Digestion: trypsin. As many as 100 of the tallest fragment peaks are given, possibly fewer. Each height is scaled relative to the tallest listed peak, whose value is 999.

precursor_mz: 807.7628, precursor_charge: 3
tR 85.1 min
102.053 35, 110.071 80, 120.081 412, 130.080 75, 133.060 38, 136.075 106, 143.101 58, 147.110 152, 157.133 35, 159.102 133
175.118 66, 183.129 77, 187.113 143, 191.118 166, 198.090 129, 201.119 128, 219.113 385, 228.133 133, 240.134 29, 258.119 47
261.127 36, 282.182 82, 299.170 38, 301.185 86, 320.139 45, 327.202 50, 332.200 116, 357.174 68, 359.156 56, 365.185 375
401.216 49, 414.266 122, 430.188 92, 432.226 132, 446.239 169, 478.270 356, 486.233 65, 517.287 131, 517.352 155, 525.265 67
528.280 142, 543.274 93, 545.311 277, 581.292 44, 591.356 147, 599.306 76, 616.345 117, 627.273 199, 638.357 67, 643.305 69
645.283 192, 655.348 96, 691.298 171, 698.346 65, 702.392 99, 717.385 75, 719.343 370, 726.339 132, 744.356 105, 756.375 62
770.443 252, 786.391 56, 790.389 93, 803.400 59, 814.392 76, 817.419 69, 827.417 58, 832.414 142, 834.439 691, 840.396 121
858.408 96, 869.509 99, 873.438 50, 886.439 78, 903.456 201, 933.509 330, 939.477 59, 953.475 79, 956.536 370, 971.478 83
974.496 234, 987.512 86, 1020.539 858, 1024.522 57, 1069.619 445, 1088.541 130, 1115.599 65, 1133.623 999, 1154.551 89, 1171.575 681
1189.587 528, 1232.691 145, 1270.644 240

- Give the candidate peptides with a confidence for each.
  FAINVATDAANTVLSVDQIIM[Oxidation]AK
Conf.: secure
Not ruled out: -

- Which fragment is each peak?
  F immonium: 120.081
a2: 191.118
b2: 219.113
internal IN: 228.133
internal IM[Oxidation]: 261.127
internal AIN: 299.170
y3-CH4SO: 301.185
internal INV: 327.202
b3: 332.200
internal DQI: 357.174
internal ATDA: 359.156
y3: 365.185
b4: 446.239
y4: 478.270
b5-NH3: 528.280
b5: 545.311
y5: 591.356
b6: 616.345
y6-NH3: 702.392
b7: 717.385
y7-CH4SO: 770.443
y7-NH3: 817.419
b8: 832.414
y7: 834.439
y8-CH4SO: 869.509
b9-NH3: 886.439
b9: 903.456
y8: 933.509
y9-CH4SO: 956.536
b10: 974.496
y9: 1020.539
y10-CH4SO: 1069.619
b11: 1088.541
y10-H2O: 1115.599
y10: 1133.623
b12-H2O: 1171.575
b12: 1189.587
y11: 1232.691
b13-H2O: 1270.644

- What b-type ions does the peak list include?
  b2, b3, b4, b5, b6, b7, b8, b9, b10, b11 and b12.

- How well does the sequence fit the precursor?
  The mass error is +1.8 ppm, as the calculated m/z is 807.7613.